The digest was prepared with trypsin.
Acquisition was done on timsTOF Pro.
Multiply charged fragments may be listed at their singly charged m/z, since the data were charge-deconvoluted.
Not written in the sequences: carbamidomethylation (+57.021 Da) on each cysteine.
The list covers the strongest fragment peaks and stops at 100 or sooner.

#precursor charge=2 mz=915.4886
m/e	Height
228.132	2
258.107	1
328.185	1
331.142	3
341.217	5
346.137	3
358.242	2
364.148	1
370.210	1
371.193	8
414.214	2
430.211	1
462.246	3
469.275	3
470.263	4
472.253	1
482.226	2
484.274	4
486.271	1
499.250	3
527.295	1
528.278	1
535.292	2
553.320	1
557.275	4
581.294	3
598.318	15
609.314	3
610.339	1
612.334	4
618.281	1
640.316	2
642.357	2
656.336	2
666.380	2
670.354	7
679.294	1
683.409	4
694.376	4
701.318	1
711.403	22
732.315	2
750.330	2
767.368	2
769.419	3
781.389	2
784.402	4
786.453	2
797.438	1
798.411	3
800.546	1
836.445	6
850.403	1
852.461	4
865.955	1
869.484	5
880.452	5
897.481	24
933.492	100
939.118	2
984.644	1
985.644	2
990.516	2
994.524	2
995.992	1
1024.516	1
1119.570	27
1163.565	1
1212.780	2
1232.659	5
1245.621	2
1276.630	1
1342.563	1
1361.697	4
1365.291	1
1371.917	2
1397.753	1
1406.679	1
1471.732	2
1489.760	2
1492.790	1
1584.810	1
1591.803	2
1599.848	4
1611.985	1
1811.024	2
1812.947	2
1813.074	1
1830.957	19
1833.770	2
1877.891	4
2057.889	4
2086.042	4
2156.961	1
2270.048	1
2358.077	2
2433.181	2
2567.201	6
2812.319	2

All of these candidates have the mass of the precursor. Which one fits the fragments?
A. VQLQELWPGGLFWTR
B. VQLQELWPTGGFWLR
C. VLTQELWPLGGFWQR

A: VQLQELWPGGLFWTR.

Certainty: 99%
Fragment matches: [(933.492, "y8"), (1119.570, "y9"), (897.481, "b7"), (711.403, "b6"), (598.318, "b5"), (371.193, "LQE internal"), (836.445, "y7"), (869.484, "a7"), (1232.659, "y10"), (341.217, "b3"), (880.452, "b7-NH3"), (484.274, "LQEL internal"), (683.409, "a6"), (1361.697, "y11"), (557.275, "QELW internal"), (694.376, "b6-NH3"), (609.314, "y4"), (462.246, "y3"), (469.275, "b4"), (581.294, "b5-NH3"), (499.250, "QLQE internal"), (228.132, "b2"), (1489.760, "y12"), (994.524, "b8"), (1471.732, "y12-H2O"), (370.210, "QLQ internal"), (472.253, "PGGLF internal"), (865.955, "y14++"), (258.107, "QE internal")]